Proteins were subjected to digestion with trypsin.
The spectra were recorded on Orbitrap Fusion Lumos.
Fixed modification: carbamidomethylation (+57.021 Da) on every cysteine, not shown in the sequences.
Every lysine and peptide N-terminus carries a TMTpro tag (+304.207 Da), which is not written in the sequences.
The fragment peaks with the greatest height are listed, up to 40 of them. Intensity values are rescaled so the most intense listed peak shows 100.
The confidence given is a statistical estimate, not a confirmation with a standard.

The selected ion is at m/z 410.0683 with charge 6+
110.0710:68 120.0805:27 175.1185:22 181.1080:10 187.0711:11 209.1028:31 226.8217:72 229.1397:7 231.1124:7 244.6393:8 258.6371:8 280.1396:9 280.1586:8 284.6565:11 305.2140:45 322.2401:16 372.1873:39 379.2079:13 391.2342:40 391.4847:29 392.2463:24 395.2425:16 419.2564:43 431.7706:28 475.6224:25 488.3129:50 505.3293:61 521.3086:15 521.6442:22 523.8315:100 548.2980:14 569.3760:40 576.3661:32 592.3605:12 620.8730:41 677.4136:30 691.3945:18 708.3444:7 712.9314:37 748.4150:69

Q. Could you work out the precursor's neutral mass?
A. Neutral mass: 2454.366 Da; formula: (m/z − 1.00728) × 6.

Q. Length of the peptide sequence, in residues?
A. The peptide has 19 residues.

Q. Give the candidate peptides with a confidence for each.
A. {"NEQFAHALGHALHRPAILR": "99%"}

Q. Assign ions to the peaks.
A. imm(H) 110.0710, imm(F) 120.0805, y1 175.1185, internal AH-CO 181.1080, internal AH 209.1028, internal AHA 280.1396, cleaved tag 305.2140, internal HALG 379.2079, y10^3+ 395.2425, b1 419.2564, y7^2+ 431.7706, y13^3+ 475.6224, y8^2+ 488.3129, y14^3+ 521.3086, y14^3+ isotope 521.6442, y9^2+ 523.8315, b2 548.2980, y5 569.3760, y10^2+ 592.3605, y11^2+ 620.8730, y12^2+ 677.4136, y13^2+ 712.9314

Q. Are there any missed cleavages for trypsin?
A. Count: 0.

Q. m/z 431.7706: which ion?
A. At m/z 431.7706 the ion is y7^2+, which denotes the last 7 residues (HRPAILR), charge 2+.

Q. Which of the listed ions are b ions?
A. b1 and b2.